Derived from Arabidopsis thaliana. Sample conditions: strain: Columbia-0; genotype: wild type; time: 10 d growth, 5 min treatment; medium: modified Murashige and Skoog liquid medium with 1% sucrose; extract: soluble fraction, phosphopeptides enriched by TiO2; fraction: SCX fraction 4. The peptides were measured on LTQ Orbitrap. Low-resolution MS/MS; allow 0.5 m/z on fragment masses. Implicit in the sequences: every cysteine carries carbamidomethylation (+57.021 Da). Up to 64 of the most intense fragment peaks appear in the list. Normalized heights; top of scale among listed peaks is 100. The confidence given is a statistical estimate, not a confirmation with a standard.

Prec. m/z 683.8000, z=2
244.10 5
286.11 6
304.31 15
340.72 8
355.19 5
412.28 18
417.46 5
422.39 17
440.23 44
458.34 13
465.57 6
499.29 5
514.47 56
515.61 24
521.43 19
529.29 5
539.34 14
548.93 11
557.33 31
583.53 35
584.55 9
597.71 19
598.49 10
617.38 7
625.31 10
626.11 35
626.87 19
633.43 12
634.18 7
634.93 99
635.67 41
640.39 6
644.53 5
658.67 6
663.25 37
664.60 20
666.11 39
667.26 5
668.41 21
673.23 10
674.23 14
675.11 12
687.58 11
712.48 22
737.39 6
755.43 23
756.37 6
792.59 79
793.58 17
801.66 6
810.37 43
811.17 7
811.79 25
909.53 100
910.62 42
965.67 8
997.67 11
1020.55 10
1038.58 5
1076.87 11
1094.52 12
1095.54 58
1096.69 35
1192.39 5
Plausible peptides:
#1 N[Deamidated]GVGEVES[Phospho]PIER | very high
Mods: deamidation on N1 and phosphorylation on S8
Calculated monoisotopic mass: 1365.5813 Da
Precursor mass error: +3.0 ppm
Intensity explained: 55%
Backbone bonds with an ion: 8 of 11
Protein match: Serine/arginine-rich splicing factor RS40 (RS40, P92965)
Location: 291-302
Protein's organism: Arabidopsis thaliana
Observed mass: 1365.585 Da
Residues whose order the peaks leave open: N1-V3, E7-S8
Assignments: 909.53 y7; 634.93 prec-98^2+; 1095.54 y9; 514.47 y4; 440.23 b5-18; 810.37 y6; 910.62 y7 isotope; 1096.69 y9 isotope; 557.33 b6; 515.61 y4 isotope; 755.43 b8-98; 712.48 y6-98; 668.41 b7-18; 304.31 y2; 539.34 b6-18; 458.34 b5; 1094.52 b11-98; 997.67 y9-98; 1020.55 y8-18; 965.67 b10-98; 617.38 y11-18^2+; 811.17 y6 isotope; 756.37 b8-98 isotope; 1192.39 b11; 417.46 y3; 1038.58 y8; 244.10 a3; 499.29 y9-98^2+; 529.29 a6